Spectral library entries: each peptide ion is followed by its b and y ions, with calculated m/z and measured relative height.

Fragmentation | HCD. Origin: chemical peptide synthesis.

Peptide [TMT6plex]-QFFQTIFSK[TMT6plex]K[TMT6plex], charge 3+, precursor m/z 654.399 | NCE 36
802.484 = 100 = y9(2+)
967.634 = 69 = y4
358.229 = 68 = b1
728.950 = 48 = y8(2+)
655.416 = 43 = y7(2+)
820.566 = 43 = y3
505.297 = 42 = b2
881.472 = 40 = b5
652.366 = 38 = b3
780.424 = 38 = b4
376.276 = 29 = y1
484.321 = 29 = y4(2+)
1181.766 = 23 = y6
793.461 = 21 = b9(2+)
591.387 = 19 = y6(2+)
994.556 = 19 = b6
540.863 = 18 = y5(2+)
1080.718 = 18 = y5
410.786 = 16 = y3(2+)
733.534 = 14 = y2
1141.624 = 12 = b7
120.081 = 10 = imm. F
1309.824 = 10 = y7
1228.656 = 6 = b8

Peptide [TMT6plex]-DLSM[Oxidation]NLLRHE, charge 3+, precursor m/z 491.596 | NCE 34
554.305 = 100 = y4
545.313 = 63 = b3
345.197 = 50 = b1
458.281 = 46 = b2
441.220 = 30 = y3
781.432 = 26 = y6
667.389 = 25 = y5
806.392 = 25 = b5
692.349 = 22 = b4
285.119 = 21 = y2
148.060 = 19 = y1
594.834 = 14 = b8(2+)
334.198 = 10 = y5(2+)
508.253 = 10 = y8(2+)
277.656 = 8 = y4(2+)
391.219 = 4 = y6(2+)
663.364 = 3 = b9(2+)
221.114 = 2 = y3(2+)
464.737 = 2 = y7(2+)

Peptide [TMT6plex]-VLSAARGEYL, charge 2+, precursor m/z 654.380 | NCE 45
329.239 = 100 = b1
600.392 = 82 = b4
529.355 = 67 = b3
442.323 = 47 = b2
671.429 = 41 = b5
866.437 = 33 = y8
295.165 = 23 = y2
979.521 = 21 = y9
414.269 = 15 = b6(2+)
132.102 = 9 = y1
637.330 = 8 = y5
779.405 = 7 = y7
507.301 = 6 = b8(2+)
708.367 = 5 = y6

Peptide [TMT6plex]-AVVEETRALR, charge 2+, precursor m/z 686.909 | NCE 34
175.119 = 100 = y1
757.429 = 69 = b5
301.207 = 66 = b1
400.276 = 59 = b2
628.387 = 53 = b4
616.389 = 47 = y5
499.344 = 38 = b3
599.853 = 38 = b9(2+)
1198.699 = 34 = b9
745.432 = 25 = y6
359.240 = 22 = y3
973.543 = 22 = y8
507.793 = 16 = b7(2+)
1072.611 = 16 = y9
288.203 = 12 = y2
536.809 = 9 = y9(2+)
543.311 = 9 = b8(2+)
858.477 = 9 = b6
874.474 = 9 = y7
1014.578 = 9 = b7
487.275 = 6 = y8(2+)